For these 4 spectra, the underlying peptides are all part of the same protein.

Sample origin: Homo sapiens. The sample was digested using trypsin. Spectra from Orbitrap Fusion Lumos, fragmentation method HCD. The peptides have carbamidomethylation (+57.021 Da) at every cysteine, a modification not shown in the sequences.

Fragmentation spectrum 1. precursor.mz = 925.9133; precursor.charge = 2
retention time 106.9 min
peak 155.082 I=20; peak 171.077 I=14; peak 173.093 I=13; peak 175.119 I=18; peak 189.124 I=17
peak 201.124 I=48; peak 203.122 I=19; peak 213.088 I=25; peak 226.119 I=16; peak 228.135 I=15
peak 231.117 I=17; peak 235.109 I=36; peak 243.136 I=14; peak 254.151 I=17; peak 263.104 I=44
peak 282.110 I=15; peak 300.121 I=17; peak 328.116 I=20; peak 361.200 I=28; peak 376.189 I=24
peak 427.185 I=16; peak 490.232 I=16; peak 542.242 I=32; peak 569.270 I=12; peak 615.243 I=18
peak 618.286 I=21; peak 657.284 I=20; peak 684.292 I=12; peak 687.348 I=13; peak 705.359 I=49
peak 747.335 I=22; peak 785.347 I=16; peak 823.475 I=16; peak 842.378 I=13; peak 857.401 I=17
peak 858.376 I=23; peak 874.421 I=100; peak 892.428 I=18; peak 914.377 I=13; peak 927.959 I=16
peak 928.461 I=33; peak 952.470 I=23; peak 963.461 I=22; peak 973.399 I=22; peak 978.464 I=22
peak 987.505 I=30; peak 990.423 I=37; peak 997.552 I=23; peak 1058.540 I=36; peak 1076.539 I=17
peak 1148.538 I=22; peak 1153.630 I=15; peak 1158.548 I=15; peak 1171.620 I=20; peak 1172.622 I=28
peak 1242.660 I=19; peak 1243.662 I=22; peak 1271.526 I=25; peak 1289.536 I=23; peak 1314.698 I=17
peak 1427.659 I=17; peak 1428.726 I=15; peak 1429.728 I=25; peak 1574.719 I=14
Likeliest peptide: DFLNQEGADPDSIEMVA 99%
Peak identities: 189.124 -> y2, 263.104 -> b2, 376.189 -> b3, 490.232 -> b4, 618.286 -> b5, 747.335 -> b6, 990.423 -> b9, 1289.536 -> b12, 973.399 -> b9-NH3, 1271.526 -> b12-H2O, 235.109 -> a2, 282.110 -> internal PDS-H2O, 300.121 -> internal PDS, 328.116 -> internal DPD

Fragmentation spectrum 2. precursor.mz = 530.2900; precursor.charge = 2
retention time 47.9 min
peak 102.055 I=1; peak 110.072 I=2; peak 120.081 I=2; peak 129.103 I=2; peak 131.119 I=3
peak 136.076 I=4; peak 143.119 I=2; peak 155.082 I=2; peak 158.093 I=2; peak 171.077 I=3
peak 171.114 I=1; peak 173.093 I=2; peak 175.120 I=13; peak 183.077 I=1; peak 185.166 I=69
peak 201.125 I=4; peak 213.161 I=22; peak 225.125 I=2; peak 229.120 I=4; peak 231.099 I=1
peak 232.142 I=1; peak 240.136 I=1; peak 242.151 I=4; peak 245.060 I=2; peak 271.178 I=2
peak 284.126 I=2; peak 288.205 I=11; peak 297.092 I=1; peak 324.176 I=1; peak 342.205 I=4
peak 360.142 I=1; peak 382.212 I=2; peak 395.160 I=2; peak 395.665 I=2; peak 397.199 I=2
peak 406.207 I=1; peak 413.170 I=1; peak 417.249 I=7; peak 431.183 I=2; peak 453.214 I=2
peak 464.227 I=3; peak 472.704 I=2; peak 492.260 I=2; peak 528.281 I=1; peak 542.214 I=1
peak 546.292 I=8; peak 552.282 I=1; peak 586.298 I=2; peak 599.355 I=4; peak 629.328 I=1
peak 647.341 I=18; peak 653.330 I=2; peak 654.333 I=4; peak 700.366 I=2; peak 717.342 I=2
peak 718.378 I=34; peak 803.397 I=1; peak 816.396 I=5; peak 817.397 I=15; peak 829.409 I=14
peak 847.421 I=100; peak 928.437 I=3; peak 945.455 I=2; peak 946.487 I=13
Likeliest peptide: LVEATEELR 99%
Peak identities: 175.120 -> y1, 288.205 -> y2, 417.249 -> y3, 546.292 -> y4, 647.341 -> y5, 324.176 -> y5^2, 718.378 -> y6, 847.421 -> y7, 946.487 -> y8, 213.161 -> b2, 342.205 -> b3, 158.093 -> y1-NH3, 271.178 -> y2-NH3, 528.281 -> y4-H2O, 629.328 -> y5-H2O, 700.366 -> y6-H2O, 829.409 -> y7-H2O, 185.166 -> a2, 155.082 -> internal AT-H2O, 173.093 -> internal AT, 201.125 -> internal VE-CO, 229.120 -> internal VE, 231.099 -> internal TE, 360.142 -> internal TEE, 431.183 -> internal EATE, 102.055 -> imm E

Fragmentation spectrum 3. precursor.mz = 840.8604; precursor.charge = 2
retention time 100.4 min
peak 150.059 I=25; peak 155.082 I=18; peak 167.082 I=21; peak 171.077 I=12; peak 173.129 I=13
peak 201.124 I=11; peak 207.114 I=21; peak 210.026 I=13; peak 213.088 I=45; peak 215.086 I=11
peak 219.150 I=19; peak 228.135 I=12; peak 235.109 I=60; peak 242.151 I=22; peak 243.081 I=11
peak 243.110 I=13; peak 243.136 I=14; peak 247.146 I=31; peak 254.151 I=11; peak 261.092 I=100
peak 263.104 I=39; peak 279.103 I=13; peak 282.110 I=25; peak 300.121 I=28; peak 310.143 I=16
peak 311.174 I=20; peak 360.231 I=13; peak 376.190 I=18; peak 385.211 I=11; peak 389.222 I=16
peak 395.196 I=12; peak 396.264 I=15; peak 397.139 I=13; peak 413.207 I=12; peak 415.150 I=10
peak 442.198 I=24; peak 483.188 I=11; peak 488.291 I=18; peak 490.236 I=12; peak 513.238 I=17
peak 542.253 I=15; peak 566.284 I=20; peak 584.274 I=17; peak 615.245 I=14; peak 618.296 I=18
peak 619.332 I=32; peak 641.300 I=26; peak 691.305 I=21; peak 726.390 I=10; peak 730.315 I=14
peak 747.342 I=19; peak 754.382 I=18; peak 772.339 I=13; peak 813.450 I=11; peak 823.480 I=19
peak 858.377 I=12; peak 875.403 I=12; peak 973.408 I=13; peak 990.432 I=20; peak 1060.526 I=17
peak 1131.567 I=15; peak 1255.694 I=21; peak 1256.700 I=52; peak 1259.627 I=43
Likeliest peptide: DFLNQEGADPDSIEM 99%
Peak identities: 150.059 -> y1, 279.103 -> y2, 691.305 -> y6, 263.104 -> b2, 376.190 -> b3, 490.236 -> b4, 618.296 -> b5, 747.342 -> b6, 875.403 -> b8, 990.432 -> b9, 261.092 -> y2-H2O, 730.315 -> b6-NH3, 858.377 -> b8-NH3, 973.408 -> b9-NH3, 235.109 -> a2, 282.110 -> internal PDS-H2O, 300.121 -> internal PDS, 413.207 -> internal PDSI, 415.150 -> internal DPDS, 542.253 -> internal PDSIE

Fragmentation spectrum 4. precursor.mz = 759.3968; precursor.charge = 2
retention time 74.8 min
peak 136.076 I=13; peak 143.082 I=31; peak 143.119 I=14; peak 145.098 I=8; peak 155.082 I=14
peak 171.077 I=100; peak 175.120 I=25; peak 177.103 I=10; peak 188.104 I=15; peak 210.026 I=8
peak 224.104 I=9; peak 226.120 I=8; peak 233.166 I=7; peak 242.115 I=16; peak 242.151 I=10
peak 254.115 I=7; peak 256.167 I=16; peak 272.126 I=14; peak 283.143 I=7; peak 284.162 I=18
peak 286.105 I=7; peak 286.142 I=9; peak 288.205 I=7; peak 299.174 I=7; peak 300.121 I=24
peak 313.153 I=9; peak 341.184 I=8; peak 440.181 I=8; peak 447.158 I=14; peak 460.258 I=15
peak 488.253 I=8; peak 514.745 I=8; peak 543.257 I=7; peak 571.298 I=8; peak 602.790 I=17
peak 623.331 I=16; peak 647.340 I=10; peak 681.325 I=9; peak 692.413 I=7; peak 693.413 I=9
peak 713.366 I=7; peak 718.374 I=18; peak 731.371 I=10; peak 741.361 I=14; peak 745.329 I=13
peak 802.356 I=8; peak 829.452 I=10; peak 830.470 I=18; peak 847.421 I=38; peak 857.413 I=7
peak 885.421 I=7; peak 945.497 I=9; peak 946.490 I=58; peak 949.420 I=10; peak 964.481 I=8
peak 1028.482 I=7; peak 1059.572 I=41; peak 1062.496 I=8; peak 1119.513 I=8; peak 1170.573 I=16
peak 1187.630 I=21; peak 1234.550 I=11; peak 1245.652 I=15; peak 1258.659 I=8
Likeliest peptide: ASTAQLVEATEELR 99%
Peak identities: 175.120 -> y1, 288.205 -> y2, 647.340 -> y5, 718.374 -> y6, 847.421 -> y7, 946.490 -> y8, 1059.572 -> y9, 1187.630 -> y10, 1258.659 -> y11, 242.115 -> b3-H2O, 313.153 -> b4-H2O

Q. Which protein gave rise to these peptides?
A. Laminin subunit beta-2 (LAMB2, P55268).